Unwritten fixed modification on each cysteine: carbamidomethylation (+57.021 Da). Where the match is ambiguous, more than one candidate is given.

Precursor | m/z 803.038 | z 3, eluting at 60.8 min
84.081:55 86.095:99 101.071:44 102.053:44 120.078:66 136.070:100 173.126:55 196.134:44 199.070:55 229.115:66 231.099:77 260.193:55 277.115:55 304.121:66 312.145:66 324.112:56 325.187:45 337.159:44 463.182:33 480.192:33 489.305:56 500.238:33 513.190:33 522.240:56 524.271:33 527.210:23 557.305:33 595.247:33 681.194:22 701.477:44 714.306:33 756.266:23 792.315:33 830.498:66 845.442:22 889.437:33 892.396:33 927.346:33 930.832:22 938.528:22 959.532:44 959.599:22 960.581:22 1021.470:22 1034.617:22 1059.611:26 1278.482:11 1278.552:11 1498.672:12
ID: SSEFAGYCDSGSTVEEVLTQLK - probable, 90%
Molecular formula: C102H159N25O40S
Bond coverage: 7 of 21
Observed mass: 2406.092 Da
Fragment assignments: 84.081 (Imm-K-NH3), 86.095 (Imm-L/I), 101.071 (Imm-Q), 102.053 (Imm-E), 120.078 (Imm-F), 260.193 (y2), 304.121 (b3), 489.305 (y4), 522.240 (b5), 701.477 (y6), 830.498 (y7), 959.532 (y8)

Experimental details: Proteolytic enzyme: trypsin.